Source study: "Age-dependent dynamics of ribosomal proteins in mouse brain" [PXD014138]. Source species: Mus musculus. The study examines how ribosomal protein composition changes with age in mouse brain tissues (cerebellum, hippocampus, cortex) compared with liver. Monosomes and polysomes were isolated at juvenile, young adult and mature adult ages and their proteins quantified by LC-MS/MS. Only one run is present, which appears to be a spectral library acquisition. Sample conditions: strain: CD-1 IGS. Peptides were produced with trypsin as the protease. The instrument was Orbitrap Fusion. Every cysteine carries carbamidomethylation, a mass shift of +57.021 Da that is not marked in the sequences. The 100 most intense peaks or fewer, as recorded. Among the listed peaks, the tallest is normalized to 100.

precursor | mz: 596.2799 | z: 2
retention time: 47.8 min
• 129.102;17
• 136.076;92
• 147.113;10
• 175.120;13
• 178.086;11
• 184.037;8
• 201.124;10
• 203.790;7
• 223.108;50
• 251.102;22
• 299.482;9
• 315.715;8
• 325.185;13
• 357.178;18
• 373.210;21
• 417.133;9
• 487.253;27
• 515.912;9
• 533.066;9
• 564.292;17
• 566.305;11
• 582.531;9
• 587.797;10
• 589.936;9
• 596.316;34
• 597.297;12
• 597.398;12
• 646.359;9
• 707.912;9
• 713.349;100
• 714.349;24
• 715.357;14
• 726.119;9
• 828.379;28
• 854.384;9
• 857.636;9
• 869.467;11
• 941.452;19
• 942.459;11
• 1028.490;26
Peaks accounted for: 713.349 = y_6 | 136.076 = immonium Y | 223.108 = a_2 | 828.379 = y_7 | 487.253 = y_4 | 1028.490 = y_9 | 714.349 = y_6 iso1 | 251.102 = b_2 | 373.210 = y_3 | 941.452 = y_8 | 357.178 = y_6^2 | 129.102 = y_1-H2O | 715.357 = y_6 iso2 | 942.459 = y_8 iso1 | 201.124 = int(SL) | 147.113 = y_1
Proposed peptide: YSLDPENPT(fo)K 0.90
Mods: formylation on T9 | Calculated mass: 1190.5455 Da | Error: -0.2 ppm | Share of listed intensity explained: 65% | Protein: Large ribosomal subunit protein uL22 (Rpl17, Q9CPR4) | Species: Mus musculus | Precursor neutral mass: 1190.545 Da | Residues whose order the peaks leave open: P5-E6, P8-T9